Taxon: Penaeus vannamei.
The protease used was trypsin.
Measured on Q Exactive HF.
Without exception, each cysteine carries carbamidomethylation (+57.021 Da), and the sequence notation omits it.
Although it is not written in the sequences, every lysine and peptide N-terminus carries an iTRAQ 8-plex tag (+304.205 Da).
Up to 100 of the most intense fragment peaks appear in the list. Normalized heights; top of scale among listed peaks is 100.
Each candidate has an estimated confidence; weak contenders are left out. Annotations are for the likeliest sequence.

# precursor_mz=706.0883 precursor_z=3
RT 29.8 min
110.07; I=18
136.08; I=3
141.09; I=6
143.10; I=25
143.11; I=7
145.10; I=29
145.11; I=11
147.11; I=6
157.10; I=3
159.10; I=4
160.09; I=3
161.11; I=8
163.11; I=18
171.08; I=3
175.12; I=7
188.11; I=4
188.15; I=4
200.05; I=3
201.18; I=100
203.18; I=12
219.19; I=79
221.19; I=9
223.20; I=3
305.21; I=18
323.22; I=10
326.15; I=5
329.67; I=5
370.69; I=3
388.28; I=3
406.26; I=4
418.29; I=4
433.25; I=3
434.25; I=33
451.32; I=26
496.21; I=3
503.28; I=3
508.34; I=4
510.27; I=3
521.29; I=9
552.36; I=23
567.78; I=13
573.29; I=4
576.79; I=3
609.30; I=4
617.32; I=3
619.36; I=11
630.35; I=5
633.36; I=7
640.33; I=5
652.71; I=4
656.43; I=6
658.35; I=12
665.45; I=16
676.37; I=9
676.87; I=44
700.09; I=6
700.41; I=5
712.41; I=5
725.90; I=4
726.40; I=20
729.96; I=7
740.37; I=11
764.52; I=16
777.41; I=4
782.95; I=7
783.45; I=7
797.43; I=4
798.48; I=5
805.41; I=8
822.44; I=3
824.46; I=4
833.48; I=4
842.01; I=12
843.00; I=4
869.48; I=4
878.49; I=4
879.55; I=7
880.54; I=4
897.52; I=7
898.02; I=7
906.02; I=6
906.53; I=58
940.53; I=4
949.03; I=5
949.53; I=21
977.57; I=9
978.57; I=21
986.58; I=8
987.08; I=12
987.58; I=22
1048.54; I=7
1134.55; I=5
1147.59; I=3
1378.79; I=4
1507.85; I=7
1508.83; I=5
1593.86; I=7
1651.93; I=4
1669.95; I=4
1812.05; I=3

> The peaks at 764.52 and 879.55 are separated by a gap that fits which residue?
A gap of 115.03 fits aspartate (D), residue mass 115.03.

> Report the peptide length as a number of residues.
Residues: 10.

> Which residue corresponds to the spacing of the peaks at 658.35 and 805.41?
Observed difference: 147.06. Matching residue: phenylalanine (F). Residue mass: 147.07.

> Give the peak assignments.
m/z 451.32: y1+ +K
m/z 552.36: y2+ +T
m/z 665.45: y3+ +I
m/z 764.52: y4+ +V
m/z 879.55: y5+ +D
m/z 656.43: y6++ +K
m/z 729.96: y7++ +F
m/z 798.48: y8++ +H
m/z 842.01: y9++ +S
m/z 434.25: b1+ +E
m/z 521.29: b2+ +S
m/z 658.35: b3+ +H
m/z 329.67: b3++
m/z 805.41: b4+ +F
m/z 619.36: b5++ +K
m/z 676.87: b6++ +D
m/z 726.40: b7++ +V
m/z 782.95: b8++ +I
m/z 833.48: b9++ +T
m/z 503.28: b2-H2O+
m/z 640.33: b3-H2O+
m/z 824.46: b9-H2O++
m/z 406.26: a1+
m/z 630.35: a3+
m/z 777.41: a4+
m/z 700.09: prec-H2O+++
m/z 700.41: prec-NH3+++
m/z 110.07: immonium H
m/z 305.21: tag ion
m/z 783.45: b8++ 13C

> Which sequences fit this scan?
ESHFKDVITK
Probability correct: 99%

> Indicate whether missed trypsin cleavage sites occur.
1 found, after K5.

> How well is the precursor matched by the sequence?
theoretical_mz=706.0891; error=-1.2 ppm.

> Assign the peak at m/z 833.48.
The ion observed at m/z 833.48 is b9++. It represents the first 9 residues (ESHFKDVIT), charge 2+.